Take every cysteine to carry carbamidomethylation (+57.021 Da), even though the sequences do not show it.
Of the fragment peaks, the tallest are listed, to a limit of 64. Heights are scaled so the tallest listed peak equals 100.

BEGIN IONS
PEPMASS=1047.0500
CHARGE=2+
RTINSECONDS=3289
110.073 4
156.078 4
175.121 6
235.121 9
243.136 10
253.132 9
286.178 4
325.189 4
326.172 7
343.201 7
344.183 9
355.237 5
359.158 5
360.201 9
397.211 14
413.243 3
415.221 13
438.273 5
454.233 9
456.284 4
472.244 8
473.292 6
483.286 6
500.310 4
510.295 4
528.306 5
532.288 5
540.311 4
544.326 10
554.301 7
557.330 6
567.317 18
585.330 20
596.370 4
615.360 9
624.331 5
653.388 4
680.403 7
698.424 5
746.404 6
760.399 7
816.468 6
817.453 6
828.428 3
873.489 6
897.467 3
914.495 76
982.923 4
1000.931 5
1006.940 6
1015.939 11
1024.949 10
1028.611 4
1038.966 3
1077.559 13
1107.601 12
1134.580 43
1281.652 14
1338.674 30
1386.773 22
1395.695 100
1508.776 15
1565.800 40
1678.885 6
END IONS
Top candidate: LETALGIGGFGYPAMAAINAR - 99%
Elemental formula: C94H149N25O27S; Error: +3.8 ppm; Matched intensity: 71%; From protein: Protein disulfide-isomerase A6 (PDIA6, Q15084); Protein positions: 345-365; Organism: Homo sapiens; Precursor neutral mass: 2092.085 Da; Order not fixed by the main ion series: L1-E2, P13-A14, N19-A20
Marked peaks:
mz,ion
1395.70,y14
914.50,y9
1134.58,y11
1565.80,y16
1338.67,y13
585.33,b6
567.32,b6-H2O
1508.78,y15
397.21,b4-H2O
1281.65,y12
415.22,b4
1077.56,y10
544.33,y5
243.14,b2
344.18,b3
615.36,y6
360.20,y3
343.20,TALG internal
680.40,b7-H2O
326.17,b3-H2O
175.12,y1
1678.89,y17
557.33,a6
746.40,y7
473.29,y4
528.31,b5
355.24,ALGI internal
500.31,a5
286.18,TAL internal
510.30,b5-H2O
897.47,y9-NH3

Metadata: The biological source of the sample is Homo sapiens. The experiment used HCD for fragmentation.